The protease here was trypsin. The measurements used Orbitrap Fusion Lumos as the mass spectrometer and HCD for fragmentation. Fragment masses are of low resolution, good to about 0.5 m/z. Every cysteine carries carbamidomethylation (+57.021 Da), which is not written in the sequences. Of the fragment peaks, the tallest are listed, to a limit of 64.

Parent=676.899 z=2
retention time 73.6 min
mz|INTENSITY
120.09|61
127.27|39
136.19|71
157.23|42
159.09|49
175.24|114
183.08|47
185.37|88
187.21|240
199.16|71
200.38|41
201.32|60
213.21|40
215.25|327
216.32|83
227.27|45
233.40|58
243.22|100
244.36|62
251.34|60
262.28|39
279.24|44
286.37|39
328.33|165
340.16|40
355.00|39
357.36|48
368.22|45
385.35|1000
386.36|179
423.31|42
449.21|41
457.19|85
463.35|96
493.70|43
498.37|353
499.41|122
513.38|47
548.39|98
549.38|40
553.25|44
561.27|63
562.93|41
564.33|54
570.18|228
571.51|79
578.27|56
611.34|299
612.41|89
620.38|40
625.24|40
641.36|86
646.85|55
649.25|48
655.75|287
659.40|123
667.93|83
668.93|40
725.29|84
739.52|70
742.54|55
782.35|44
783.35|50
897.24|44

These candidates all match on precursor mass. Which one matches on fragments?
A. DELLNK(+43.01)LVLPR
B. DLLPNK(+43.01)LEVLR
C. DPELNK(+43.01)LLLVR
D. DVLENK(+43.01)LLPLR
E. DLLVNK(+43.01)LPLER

Option D: DVLENK(+43.01)LLPLR. Count of matched b and y ions: 3 for A, 3 for B, 2 for C, 13 for D and 3 for E.

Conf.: 0.90
Peak assignments: y_1-H2O (157.23), y_1 (175.24), a_2 (187.21), b_2 (215.25), b_3 (328.33), y_3 (385.35), y_3 isotope (386.36), b_4 (457.19), y_4 (498.37), y_4 isotope (499.41), y_9^2 (570.18), b_5 (571.51), y_5 (611.34), y_5 isotope (612.41), precursor-H2O^2 (667.93), b_6-NH3 (725.29), b_6 (742.54)